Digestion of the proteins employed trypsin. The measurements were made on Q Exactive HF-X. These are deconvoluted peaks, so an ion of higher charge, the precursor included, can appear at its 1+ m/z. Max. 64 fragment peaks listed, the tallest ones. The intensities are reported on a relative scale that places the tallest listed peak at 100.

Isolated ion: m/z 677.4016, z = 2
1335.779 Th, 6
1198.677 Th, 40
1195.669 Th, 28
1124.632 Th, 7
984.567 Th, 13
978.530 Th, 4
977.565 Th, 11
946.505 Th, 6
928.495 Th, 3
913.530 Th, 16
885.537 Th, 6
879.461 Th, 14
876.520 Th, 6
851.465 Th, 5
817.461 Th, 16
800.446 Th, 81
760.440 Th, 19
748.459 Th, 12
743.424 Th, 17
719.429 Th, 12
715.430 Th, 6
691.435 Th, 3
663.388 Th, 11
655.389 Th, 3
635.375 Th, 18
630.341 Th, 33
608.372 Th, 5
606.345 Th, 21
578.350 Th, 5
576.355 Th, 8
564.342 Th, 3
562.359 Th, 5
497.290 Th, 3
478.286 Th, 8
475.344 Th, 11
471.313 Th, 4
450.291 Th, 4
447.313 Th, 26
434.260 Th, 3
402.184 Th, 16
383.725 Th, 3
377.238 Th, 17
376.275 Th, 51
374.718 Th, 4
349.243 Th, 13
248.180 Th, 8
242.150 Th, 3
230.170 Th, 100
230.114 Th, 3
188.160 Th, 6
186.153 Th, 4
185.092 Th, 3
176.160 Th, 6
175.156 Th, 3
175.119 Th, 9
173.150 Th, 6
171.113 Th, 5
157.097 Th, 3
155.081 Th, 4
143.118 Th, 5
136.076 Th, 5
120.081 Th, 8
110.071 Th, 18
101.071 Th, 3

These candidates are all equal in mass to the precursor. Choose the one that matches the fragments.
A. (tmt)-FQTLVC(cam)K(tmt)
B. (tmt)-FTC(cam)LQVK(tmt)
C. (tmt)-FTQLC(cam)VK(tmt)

Candidate C.

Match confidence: 99%
Labelled peaks: 101.071 = Imm-Q; 120.081 = Imm-F; 230.170 = tag ion; 349.243 = a1; 376.275 = y1; 377.238 = b1; 402.184 = int(QLC(cam)); 450.291 = a2; 475.344 = y2; 478.286 = b2; 578.350 = a3; 606.345 = b3; 635.375 = y3; 691.435 = a4; 719.429 = b4; 748.459 = y4; 851.465 = a5; 876.520 = y5; 879.461 = b5; 977.565 = y6; 978.530 = b6